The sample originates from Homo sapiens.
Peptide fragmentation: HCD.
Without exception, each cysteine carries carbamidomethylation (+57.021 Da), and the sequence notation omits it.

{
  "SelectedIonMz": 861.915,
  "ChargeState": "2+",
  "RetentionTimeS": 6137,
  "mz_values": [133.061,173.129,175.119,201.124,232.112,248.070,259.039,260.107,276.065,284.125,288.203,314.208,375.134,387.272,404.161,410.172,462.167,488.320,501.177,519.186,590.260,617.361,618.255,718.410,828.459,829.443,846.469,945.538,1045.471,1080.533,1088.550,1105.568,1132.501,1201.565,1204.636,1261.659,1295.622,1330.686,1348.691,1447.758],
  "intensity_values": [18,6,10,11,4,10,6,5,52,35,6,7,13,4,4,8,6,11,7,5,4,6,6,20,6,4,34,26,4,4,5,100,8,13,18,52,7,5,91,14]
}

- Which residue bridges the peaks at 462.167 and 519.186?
  The gap is 57.019, which matches glycine (G), residue mass 57.021.

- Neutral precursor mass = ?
  A neutral mass of 1721.815 Da follows from (m/z − 1.00728) × 2.

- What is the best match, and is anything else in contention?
  DCVSGVCVQTETVLR
Assignment confidence: very strong, 99%
Close rivals: none

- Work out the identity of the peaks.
  173.129  internal-TV-CO
175.119  y1
201.124  internal-TV
232.112  internal-CV-CO
248.070  a2
260.107  internal-CV
276.065  b2
288.203  y2
314.208  internal-TVL
375.134  b3
387.272  y3
404.161  internal-CVSG
462.167  b4
488.320  y4
501.177  b5-H2O
519.186  b5
590.260  a6
617.361  y5
618.255  b6
718.410  y6
828.459  y7-H2O
829.443  y7-NH3
846.469  y7
945.538  y8
1088.550  y9-NH3
1105.568  y9
1204.636  y10
1261.659  y11
1330.686  y12-H2O
1348.691  y12
1447.758  y13

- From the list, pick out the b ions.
  b2, b3, b4, b5 and b6.

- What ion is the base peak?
  m/z 1105.568: y9, the last 9 residues (CVQTETVLR), charge 1+.

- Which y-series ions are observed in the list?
  y1, y2, y3, y4, y5, y6, y7, y8, y9, y10, y11, y12 and y13.